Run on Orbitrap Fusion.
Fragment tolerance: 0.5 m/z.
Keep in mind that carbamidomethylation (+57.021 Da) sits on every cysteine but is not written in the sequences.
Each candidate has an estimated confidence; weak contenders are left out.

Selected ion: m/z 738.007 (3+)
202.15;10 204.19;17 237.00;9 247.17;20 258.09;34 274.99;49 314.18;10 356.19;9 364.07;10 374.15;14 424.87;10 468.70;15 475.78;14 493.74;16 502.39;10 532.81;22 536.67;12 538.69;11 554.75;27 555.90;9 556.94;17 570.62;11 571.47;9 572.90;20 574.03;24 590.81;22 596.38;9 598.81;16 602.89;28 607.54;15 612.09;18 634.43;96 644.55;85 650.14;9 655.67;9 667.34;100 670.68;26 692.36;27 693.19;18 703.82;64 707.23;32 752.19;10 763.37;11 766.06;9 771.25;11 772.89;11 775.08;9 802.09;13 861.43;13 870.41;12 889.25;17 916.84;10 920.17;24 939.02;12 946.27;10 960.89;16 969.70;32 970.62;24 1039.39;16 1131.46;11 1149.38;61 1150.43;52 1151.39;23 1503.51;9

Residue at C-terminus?
K = lysine.

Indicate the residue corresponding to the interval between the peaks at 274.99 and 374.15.
The gap equals 99.16 and corresponds to valine (V), which has a residue mass of 99.07.

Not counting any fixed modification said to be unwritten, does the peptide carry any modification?
The answer is no.

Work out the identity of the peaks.
| m/z | ion |
|---|---|
| 204.19 | y2 |
| 247.17 | a2 |
| 274.99 | b2 |
| 356.19 | b3-H2O or b6++ |
| 364.07 | y3 |
| 374.15 | b3 |
| 424.87 | b7++ |
| 775.08 | y6 |
| 802.09 | y13++ |
| 870.41 | y14++ |
| 889.25 | y7 |
| 920.17 | y15++ |
| 969.70 | y16++ |
| 1149.38 | y9 |
| 1150.43 | y9 13C |

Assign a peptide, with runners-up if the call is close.
HHVVHTHSKPYNCNHCGK
Reliability: 0.99
Alternative assignments: none close